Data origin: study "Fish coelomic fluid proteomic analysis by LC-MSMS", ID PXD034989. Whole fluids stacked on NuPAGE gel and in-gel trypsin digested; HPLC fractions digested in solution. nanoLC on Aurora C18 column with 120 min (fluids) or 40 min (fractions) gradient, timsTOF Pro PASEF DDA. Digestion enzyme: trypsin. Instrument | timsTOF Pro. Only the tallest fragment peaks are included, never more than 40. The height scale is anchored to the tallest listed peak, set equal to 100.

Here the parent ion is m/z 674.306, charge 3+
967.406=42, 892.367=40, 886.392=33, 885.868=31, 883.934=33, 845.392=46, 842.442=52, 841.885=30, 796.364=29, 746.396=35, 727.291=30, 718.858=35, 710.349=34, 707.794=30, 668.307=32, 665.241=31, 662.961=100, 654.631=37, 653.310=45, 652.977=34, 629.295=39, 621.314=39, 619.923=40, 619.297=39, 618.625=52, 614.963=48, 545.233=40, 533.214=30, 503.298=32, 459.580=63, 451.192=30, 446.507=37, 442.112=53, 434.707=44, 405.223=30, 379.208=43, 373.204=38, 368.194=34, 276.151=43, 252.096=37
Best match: NM(+15.99)ADHPC(+57.02)SIHPHGIAYGK (0.30); or NM(+15.99)ADHPC(+57.02)SLHPHGIAYGK (0.30)
Precursor neutral mass: 2019.896 Da
Marked peaks, assuming the first: {"373.204": "y7++", "652.977": "precursor-CH4SO+++", "653.310": "precursor-CH4SO+++ isotope", "665.241": "b6-NH3", "668.307": "precursor-H2O+++", "710.349": "y13-NH3++", "718.858": "y13++", "727.291": "b13-NH3++", "842.442": "y8"}